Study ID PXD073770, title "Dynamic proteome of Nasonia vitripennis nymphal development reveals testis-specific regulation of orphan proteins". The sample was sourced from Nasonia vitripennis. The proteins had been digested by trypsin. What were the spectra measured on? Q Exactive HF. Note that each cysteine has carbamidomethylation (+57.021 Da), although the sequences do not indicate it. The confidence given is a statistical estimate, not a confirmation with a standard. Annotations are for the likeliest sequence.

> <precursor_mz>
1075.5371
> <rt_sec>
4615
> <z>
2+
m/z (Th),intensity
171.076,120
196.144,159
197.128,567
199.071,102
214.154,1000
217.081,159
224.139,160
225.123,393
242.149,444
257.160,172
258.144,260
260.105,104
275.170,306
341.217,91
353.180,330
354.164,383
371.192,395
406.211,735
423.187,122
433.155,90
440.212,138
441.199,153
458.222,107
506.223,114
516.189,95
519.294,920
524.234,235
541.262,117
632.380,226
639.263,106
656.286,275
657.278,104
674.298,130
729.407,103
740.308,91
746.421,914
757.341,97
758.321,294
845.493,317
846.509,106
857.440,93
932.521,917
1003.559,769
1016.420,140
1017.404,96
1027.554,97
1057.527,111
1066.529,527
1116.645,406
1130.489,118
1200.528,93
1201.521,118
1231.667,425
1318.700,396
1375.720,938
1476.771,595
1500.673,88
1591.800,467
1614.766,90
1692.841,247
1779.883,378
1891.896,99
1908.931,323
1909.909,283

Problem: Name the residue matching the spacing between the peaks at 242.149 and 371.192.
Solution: Measured gap 129.043 versus residue mass 129.043: a match to glutamate (E).

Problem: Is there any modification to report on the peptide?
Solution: No, none.

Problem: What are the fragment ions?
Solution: 214.154 is a2, 1375.720 is y13, 519.294 is y4, 932.521 is y8, 746.421 is y6, 1003.559 is y9, 406.211 is y3, 1476.771 is y14, 1066.529 is p-H2O 2+, 1591.800 is y15, 242.149 is b2, 1231.667 is y11, 1116.645 is y10, 1318.700 is y12, 371.192 is b3, 225.123 is b2-NH3, 354.164 is b3-NH3, 1779.883 is y17, 353.180 is b3-H2O, 1908.931 is y18, 845.493 is y7, 275.170 is y2, 758.321 is b7-NH3, 656.286 is b6-H2O, 258.144 is y2-NH3, 1692.841 is y16, 632.380 is y5, 257.160 is y2-H2O, 224.139 is b2-H2O, 217.081 is internal ES, 441.199 is b4-NH3, 1016.420 is b10-H2O, 440.212 is b4-H2O, 674.298 is b6, 1130.489 is b11-NH3, 1201.521 is b12-NH3, 541.262 is b5-H2O, 458.222 is b4, 260.105 is internal MQ, 199.071 is internal ES-H2O, 1891.896 is y18-NH3, 757.341 is b7-H2O, 1017.404 is b10-NH3, 1200.528 is b12-H2O, 341.217 is internal NIL, 433.155 is internal ESTD, 1500.673 is b15-H2O

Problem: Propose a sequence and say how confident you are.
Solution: QIESTDTGSDLASVNILMQK, confident

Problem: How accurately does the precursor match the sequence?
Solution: Calc. m/z 1075.5359, error +1.1 ppm.